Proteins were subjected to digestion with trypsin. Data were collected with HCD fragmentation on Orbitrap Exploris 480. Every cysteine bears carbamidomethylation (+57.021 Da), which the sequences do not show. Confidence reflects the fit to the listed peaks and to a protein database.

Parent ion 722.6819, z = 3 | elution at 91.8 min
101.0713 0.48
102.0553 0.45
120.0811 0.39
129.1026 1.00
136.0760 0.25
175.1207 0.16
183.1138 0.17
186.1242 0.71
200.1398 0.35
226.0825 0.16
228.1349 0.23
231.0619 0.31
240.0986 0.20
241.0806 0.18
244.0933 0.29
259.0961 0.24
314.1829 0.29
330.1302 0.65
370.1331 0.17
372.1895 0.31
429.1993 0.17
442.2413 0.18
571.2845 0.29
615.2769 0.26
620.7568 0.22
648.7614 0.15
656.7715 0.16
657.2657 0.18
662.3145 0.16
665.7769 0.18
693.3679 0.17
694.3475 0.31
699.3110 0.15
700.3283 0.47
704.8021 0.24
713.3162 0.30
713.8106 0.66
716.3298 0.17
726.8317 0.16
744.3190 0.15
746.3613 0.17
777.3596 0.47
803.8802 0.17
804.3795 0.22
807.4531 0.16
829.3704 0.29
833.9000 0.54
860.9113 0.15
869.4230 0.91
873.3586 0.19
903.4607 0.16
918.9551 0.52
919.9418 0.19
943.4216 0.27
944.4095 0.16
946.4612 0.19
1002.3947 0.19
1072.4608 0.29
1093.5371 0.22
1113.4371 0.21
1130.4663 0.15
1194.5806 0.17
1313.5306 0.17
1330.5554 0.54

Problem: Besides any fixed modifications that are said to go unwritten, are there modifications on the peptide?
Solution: Modifications to report: none.

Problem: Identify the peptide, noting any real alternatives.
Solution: DDVVALTEETFENEVGKDR
Confidence: 99%

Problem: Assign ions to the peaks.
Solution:
imm. E	102.06
imm. F	120.08
y1	175.12
b2	231.06
b3	330.13
b4	429.20
y11^2	662.31
y12^2	726.83
y13^2	777.36
y14^2	833.90
y15-17^2	860.91
y15^2	869.42
y16^2	918.96
y8	946.46
y9	1093.54
y10	1194.58

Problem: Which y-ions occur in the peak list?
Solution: y1, y8, y9, y10, y11, y12, y13, y14, y15 and y16.

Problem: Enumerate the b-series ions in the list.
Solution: b2, b3 and b4.

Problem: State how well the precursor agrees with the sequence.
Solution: Expected m/z 722.6781; deviation +5.3 ppm.

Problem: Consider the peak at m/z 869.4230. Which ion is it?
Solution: The ion y15^2 accounts for m/z 869.4230: the last 15 residues (ALTEETFENEVGKDR), charge 2+.